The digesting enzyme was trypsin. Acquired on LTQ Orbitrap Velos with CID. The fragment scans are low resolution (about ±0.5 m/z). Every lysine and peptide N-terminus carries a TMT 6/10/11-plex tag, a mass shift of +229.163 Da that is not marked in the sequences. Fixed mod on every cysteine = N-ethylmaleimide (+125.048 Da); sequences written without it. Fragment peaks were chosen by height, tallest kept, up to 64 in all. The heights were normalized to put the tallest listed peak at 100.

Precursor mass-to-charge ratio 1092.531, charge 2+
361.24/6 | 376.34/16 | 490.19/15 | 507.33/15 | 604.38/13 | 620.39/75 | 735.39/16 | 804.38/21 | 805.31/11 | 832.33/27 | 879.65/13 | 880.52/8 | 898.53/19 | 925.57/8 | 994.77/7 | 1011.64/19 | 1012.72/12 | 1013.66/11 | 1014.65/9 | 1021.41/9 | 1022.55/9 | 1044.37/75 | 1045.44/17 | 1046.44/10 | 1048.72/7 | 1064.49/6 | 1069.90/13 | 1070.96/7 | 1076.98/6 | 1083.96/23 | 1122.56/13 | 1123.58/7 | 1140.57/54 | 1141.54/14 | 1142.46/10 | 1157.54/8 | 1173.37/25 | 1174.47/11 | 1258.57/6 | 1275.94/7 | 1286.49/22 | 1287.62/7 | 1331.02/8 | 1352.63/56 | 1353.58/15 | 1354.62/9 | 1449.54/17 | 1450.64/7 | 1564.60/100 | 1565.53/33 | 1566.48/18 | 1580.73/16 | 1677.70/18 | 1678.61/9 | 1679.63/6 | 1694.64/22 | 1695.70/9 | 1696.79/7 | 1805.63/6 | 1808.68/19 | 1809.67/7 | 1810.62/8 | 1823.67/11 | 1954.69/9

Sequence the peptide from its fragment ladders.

The precursor has m/z 1092.531 and charge 2+, which gives a neutral mass of 2183.047 Da.

Stepping through the y ions from the C-terminus, beginning from water plus a proton (19.018):
y1 376.34: +357.32 = K(+229.16)
y2 507.33: +130.99 = M
y3 620.39: +113.06 = L/I
y4 735.39: +115.00 = D
y5 898.53: +163.14 = Y
y6 1011.64: +113.11 = L/I
y7 1140.57: +128.93 = E
y9 1352.63: +212.06 = a mass that would fit D + P, or L/I + V
y10 1580.73: +228.10 = C(+125.05)
y11 1694.64: +113.91 = N
y12 1823.67: +129.03 = E
End of the y ladder to MH+: 360.38 = M with the terminal +229.16

b-ion series, N-terminus onward, starting at 1.007 (a proton):
b1 361.24: +360.23 = M with the terminal +229.16
b2 490.19: +128.95 = E
b3 604.38: +114.19 = N
b4 832.33: +227.95 = C(+125.05)
b6 1044.37: +212.04 = a mass that would fit D + P, or L/I + V
b7 1173.37: +129.00 = E
b8 1286.49: +113.12 = L/I
b9 1449.54: +163.05 = Y
b10 1564.60: +115.06 = D
b11 1677.70: +113.10 = L/I
b12 1808.68: +130.98 = M
The whole peptide (MH+ - H2O) lies 357.36 above the last b ion, matching K(+229.16)

Reading, N- to C-terminus: MENC[gap 212.04]ELYDLMK (unresolved stretches are given as masses). L is written for L/I.

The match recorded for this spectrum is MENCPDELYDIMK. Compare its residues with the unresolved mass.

Gap 212.04 -> PD (212.080)
The peptide's calculated mass is 2183.035 Da.

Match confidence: 0.99
Assignments: 376.34 y1; 507.33 y2; 620.39 y3; 735.39 y4; 898.53 y5; 1011.64 y6; 1140.57 y7; 1352.63 y9; 1580.73 y10; 1694.64 y11; 1823.67 y12; 361.24 b1; 490.19 b2; 604.38 b3; 832.33 b4; 1044.37 b6; 1173.37 b7; 1286.49 b8; 1449.54 b9; 1564.60 b10; 1677.70 b11; 1808.68 b12; 1122.56 y7-H2O; 804.38 a4; 1258.57 a8; 1012.72 y6 isotope; 1045.44 b6 isotope; 1141.54 y7 isotope; 1174.47 b7 isotope; 1287.62 b8 isotope; 1353.58 y9 isotope; 1450.64 b9 isotope; 1565.53 b10 isotope; 1678.61 b11 isotope; 1695.70 y11 isotope; 1809.67 b12 isotope